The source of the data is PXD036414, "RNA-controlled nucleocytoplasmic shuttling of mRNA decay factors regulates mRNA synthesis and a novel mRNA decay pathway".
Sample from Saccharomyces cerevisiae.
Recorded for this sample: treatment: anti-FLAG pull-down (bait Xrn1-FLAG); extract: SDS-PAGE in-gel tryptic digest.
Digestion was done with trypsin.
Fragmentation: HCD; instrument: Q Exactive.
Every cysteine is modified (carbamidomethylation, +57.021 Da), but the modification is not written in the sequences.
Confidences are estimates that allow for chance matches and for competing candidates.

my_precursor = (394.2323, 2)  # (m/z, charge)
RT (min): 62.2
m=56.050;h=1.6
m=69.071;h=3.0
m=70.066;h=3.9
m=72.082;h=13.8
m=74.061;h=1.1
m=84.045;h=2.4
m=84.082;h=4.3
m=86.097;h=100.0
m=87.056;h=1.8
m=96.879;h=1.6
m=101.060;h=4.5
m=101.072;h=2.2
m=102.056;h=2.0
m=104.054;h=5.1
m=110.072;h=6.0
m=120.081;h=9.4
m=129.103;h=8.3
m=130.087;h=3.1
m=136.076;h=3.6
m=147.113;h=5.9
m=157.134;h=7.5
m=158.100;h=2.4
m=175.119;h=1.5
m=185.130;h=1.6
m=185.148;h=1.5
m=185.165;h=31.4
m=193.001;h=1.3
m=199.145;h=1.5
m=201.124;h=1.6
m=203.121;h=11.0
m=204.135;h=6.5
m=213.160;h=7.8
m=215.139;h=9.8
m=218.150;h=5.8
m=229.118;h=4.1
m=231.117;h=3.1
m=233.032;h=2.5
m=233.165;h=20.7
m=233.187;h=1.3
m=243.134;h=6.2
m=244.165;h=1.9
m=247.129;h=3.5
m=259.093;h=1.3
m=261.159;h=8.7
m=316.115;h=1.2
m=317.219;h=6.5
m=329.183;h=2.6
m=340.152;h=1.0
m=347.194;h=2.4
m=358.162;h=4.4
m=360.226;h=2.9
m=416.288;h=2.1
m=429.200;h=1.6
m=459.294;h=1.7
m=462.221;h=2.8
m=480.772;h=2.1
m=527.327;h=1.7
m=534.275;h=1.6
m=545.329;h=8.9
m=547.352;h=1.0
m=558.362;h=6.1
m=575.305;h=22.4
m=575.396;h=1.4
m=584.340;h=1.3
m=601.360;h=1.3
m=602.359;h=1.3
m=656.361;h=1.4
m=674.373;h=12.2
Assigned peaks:
  86.10 immonium L/I
  185.17 internal VL-CO
  72.08 immonium V
  674.37 y6
  215.14 a2
  545.33 y5
  129.10 y1-H2O
  213.16 internal VL
  317.22 y3
  204.14 y2
  243.13 b2
  147.11 y1
  358.16 internal EEV
  84.08 immonium K-NH3
  229.12 internal EV
  130.09 y1-NH3
  84.05 immonium E-H2O
  416.29 y4
  102.06 immonium E
  201.12 internal EV-CO
  656.36 y6-H2O
  259.09 internal EE
  340.15 internal EEV-H2O
Peptide: IEEVLGK (prob. 0.95)
Elemental formula: C35H62N8O12; Calculated monoisotopic mass: 786.4487 Da; Precursor mass error: +1.7 ppm; Explained intensity: 58%; Bond coverage: 6 of 6; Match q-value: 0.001; Organism: Saccharomyces cerevisiae; Residues whose order the peaks leave open: none